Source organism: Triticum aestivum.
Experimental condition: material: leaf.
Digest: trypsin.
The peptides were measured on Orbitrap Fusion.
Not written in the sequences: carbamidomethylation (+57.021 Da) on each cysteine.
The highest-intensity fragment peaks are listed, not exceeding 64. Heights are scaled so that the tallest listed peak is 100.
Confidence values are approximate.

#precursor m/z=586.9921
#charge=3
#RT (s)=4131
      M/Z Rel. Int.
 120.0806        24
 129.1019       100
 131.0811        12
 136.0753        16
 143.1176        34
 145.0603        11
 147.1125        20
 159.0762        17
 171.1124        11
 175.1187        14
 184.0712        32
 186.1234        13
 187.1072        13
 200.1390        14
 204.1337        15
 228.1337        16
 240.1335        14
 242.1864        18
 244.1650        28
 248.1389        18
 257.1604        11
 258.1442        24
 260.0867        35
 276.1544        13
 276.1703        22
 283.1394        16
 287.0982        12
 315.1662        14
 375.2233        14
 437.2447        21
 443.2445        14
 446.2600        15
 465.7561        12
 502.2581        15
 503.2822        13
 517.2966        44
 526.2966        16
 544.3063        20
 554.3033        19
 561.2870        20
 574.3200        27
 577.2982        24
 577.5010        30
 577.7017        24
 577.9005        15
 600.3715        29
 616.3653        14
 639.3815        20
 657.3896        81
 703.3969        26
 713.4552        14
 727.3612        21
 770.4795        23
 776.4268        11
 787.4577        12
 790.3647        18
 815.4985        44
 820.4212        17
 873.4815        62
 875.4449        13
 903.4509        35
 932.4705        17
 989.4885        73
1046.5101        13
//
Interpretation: unknown
Observed mass: 1757.954 Da